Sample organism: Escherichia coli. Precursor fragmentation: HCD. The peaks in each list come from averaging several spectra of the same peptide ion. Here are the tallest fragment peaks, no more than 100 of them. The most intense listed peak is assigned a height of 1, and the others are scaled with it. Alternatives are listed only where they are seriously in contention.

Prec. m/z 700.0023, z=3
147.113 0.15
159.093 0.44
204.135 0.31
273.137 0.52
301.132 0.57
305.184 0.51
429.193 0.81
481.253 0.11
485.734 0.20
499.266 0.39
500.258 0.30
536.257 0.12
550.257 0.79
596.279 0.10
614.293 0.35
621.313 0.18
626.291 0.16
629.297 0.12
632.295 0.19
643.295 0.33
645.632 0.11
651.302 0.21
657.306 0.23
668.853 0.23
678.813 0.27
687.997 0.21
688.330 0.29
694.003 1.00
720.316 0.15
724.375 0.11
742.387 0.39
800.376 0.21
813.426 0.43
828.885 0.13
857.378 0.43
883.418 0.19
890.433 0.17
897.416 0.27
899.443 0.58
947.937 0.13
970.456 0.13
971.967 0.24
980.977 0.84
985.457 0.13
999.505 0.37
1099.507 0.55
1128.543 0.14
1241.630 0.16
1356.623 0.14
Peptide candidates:
1. HYGRPMDIEWAKDGHTGK, probability 99%
Modified residues: none
Elemental formula: C92H136N28O27S
Intensity explained: 84%
Backbone bonds with an ion: 13 of 17
Order taken from the database: G3-D7
Explained peaks: 147.11 is y(1), 204.14 is y(2), 305.18 is y(3), 499.27 is y(5), 614.29 is y(6), 742.39 is y(7), 813.43 is y(8), 999.51 is y(9), 500.26 is y(9)(2+), 1128.54 is y(10), 1241.63 is y(11), 621.31 is y(11)(2+), 899.44 is y(16)(2+), 980.98 is y(17)(2+), 301.13 is b(2), 857.38 is b(7), 429.19 is b(7)(2+), 970.46 is b(8), 485.73 is b(8)(2+), 1099.51 is b(9), 550.26 is b(9)(2+), 643.30 is b(10)(2+), 1356.62 is b(11), 678.81 is b(11)(2+), 800.38 is b(13)(2+), 828.89 is b(14)(2+), 897.42 is b(15)(2+), 947.94 is b(16)(2+), 481.25 is y(5)-18, 596.28 is y(6)-18, 724.38 is y(7)-18, 890.43 is y(16)-18(2+), 971.97 is y(17)-18(2+), 273.14 is a(2), 694.00 is precursor-18(3+), 159.09 is imm. W